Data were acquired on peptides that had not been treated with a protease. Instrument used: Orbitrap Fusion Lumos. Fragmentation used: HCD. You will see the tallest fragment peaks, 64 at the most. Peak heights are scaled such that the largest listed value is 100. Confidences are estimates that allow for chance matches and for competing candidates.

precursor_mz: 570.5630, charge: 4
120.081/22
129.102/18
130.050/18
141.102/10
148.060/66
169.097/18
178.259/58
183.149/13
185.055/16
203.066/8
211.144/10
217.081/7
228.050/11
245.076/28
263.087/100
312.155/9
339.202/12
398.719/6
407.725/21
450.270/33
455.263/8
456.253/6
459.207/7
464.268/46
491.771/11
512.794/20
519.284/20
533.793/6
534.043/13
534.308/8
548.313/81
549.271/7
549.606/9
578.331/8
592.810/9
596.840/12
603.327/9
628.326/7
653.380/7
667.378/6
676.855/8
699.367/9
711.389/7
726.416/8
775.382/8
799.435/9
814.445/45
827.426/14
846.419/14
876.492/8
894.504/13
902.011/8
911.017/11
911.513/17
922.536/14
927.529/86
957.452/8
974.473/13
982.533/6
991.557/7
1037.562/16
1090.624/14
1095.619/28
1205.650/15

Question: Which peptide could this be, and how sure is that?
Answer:
#1 KPKDPTFIPAPIQAKTSPVDE [99%]

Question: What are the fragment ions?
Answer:
* 263.087 = y2
* 927.529 = b8
* 548.313 = b10²⁺
* 148.060 = y1
* 464.268 = b8²⁺
* 814.445 = b7
* 1095.619 = b10
* 245.076 = y2-H2O
* 120.081 = immonium F
* 407.725 = b7²⁺
* 512.794 = b9²⁺
* 130.050 = y1-H2O
* 169.097 = internal-PA
* 911.513 = b17²⁺ 13C
* 846.419 = y8
* 974.473 = y9
* 183.149 = internal-IP-CO
* 596.840 = b11²⁺
* 339.202 = internal-PIQ
* 911.017 = b17²⁺
* 211.144 = internal-IP
* 141.102 = internal-PA-CO
* 592.810 = y11²⁺
* 312.155 = internal-PVD
* 455.263 = b8-H2O²⁺
* 775.382 = y7
* 578.331 = internal-PAPIQA
* 957.452 = y9-NH3
* 902.011 = b17-H2O²⁺
* 676.855 = y13²⁺
* 711.389 = b20³⁺
* 628.326 = y12²⁺
* 653.380 = b12²⁺
* 459.207 = y4
* 667.378 = b6
* 398.719 = b7-H2O²⁺